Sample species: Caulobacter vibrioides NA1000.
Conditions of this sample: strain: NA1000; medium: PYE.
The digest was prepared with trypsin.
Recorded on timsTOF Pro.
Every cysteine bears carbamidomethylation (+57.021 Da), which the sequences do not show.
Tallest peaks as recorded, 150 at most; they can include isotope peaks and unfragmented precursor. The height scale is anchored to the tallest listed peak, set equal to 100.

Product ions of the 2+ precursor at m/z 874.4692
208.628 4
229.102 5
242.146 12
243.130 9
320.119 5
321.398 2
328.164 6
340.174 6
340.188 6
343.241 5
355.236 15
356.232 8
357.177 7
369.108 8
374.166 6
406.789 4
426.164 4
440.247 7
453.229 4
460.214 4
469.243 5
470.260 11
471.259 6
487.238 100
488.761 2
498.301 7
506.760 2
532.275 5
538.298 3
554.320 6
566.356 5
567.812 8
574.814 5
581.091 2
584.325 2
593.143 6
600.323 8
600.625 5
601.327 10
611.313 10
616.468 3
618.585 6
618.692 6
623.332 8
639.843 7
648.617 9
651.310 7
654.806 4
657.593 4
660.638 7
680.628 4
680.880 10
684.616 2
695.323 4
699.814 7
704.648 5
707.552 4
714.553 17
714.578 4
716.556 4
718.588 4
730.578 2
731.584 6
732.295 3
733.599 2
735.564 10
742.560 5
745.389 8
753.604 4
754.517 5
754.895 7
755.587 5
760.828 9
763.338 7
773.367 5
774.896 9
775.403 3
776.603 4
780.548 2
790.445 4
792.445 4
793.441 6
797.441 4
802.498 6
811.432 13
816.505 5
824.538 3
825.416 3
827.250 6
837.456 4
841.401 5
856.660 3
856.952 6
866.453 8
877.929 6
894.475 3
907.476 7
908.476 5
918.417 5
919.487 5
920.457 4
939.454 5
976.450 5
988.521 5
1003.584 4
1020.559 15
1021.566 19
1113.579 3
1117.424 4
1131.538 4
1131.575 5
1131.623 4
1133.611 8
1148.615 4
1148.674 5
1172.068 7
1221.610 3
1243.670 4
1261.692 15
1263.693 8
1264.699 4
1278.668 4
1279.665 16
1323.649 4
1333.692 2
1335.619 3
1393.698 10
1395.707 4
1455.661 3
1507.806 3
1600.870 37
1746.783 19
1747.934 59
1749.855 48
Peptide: IQIDPMITHVLPLEE
Confidence: confident
PTMs: none | Molecular formula: C79H130N18O24S | Theoretical neutral mass: 1746.9226 Da | Mass error: +0.7 ppm | Matched intensity: 34% | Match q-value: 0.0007 | Source protein: S-(hydroxymethyl)glutathione dehydrogenase (CCNA_02601, A0A0H3CCJ0) | Observed mass: 1746.924 Da
Annotation: y4+ = 487.238, y5+ = 600.323, y8++ = 469.243, y11+ = 1278.668, y11++ = 639.843, y12+ = 1393.698, b2+ = 242.146, b3+ = 355.236, b4+ = 470.260, b7+ = 811.432, b10+ = 1148.615, b10++ = 574.814, b11+ = 1261.692, b14+ = 1600.870, y8-H2O+ = 919.487, b4-NH3+ = 453.229, b8-H2O+ = 894.475, b10-NH3+ = 1131.575, b11-H2O+ = 1243.670, precursor+ = 1747.934, PLE internal = 340.188, QID internal = 357.177, b4+ M+1 = 471.259